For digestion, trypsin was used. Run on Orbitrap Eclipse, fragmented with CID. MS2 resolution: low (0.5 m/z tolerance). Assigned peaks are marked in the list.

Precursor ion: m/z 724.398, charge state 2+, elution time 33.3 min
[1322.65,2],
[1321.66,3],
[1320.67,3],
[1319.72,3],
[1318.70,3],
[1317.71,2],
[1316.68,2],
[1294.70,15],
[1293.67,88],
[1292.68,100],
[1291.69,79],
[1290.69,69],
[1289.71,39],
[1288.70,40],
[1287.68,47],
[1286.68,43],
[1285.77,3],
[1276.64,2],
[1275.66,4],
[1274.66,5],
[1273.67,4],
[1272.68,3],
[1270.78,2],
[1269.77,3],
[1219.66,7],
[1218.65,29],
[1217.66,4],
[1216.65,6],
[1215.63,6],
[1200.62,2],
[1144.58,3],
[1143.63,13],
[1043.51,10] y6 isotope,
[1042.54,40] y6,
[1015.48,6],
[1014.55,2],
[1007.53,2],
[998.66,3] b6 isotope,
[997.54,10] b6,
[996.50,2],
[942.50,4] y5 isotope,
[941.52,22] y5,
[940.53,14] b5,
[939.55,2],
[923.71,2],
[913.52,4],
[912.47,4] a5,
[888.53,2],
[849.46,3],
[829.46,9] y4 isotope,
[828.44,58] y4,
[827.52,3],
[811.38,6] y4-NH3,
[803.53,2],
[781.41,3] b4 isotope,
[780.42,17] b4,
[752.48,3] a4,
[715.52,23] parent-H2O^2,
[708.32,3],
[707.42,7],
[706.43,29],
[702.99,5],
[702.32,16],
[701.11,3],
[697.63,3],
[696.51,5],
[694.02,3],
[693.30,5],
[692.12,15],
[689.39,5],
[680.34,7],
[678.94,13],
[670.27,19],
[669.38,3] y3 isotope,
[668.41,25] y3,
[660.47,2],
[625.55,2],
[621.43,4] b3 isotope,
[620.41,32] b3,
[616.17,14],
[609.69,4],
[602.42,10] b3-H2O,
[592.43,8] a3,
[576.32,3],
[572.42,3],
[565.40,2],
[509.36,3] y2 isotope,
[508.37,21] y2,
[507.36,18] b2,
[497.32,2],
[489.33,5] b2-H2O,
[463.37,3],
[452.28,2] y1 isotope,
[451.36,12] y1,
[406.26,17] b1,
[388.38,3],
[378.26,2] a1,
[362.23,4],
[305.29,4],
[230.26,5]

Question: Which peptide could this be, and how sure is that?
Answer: [TMTpro]-TTIC[Carbamidomethyl]C[Carbamidomethyl]GK[TMTpro] (confidence 99%)

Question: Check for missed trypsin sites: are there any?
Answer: None present.

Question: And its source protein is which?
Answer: Rhodopsin (RHO, P08100), residues 319 to 325.

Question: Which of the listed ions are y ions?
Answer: y1, y2, y3, y4, y5 and y6.